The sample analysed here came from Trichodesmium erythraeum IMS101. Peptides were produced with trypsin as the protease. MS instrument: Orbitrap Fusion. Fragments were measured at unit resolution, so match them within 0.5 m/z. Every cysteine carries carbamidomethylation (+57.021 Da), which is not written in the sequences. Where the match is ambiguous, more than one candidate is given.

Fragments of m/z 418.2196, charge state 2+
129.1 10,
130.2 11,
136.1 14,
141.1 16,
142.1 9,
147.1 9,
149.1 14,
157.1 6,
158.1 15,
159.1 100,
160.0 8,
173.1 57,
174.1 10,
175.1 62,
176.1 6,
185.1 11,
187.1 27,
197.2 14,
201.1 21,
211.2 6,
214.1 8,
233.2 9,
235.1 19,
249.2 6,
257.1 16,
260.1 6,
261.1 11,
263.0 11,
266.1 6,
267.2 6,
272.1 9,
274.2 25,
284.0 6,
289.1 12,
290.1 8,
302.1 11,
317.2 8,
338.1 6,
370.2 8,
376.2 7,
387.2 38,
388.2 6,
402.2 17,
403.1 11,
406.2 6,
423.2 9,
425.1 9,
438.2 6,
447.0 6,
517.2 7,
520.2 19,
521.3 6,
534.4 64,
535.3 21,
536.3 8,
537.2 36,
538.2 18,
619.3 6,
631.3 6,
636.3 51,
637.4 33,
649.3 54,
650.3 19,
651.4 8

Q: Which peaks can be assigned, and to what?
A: 157.1 (y1-18), 159.1 (a2), 175.1 (y1), 187.1 (b2), 257.1 (y2-17), 274.2 (y2), 284.0 (b3-18), 302.1 (b3), 387.2 (y3), 388.2 (y3+i), 517.2 (y4-17), 534.4 (y4), 535.3 (y4+i), 631.3 (y5-18), 649.3 (y5), 650.3 (y5+i)

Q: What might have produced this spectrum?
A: DADFIVR - 0.99

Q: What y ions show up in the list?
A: y1, y2, y3, y4 and y5.

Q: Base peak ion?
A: m/z 159.1 is labelled a2, which refers to the first 2 residues (DA), charge 1+, minus CO.

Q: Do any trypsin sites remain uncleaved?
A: No.

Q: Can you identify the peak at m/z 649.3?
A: The identity of the m/z 649.3 peak is y5: the last 5 residues (DFIVR), charge 1+.